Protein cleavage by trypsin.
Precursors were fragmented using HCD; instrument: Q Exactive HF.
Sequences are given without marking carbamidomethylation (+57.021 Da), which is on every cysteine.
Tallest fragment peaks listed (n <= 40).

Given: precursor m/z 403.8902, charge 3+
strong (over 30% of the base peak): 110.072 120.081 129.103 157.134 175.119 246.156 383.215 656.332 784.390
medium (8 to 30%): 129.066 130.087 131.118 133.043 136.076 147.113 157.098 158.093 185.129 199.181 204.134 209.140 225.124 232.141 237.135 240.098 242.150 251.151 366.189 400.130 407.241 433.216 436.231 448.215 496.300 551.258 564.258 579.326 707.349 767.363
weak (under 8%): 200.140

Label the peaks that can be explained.
175.119 = y1; 246.156 = y2; 383.215 = y3; 496.300 = y4; 656.332 = y5; 784.390 = y6; 185.129 = b2; 158.093 = y1-NH3; 366.189 = y3-NH3; 767.363 = y6-NH3; 448.215 = y7-NH3^2+; 157.134 = a2; 242.150 = int. LQ; 251.151 = int. LH; 110.072 = immonium H; 133.043 = immonium C(cam)

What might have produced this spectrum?
ALLQQCLHAR (prob. 99%)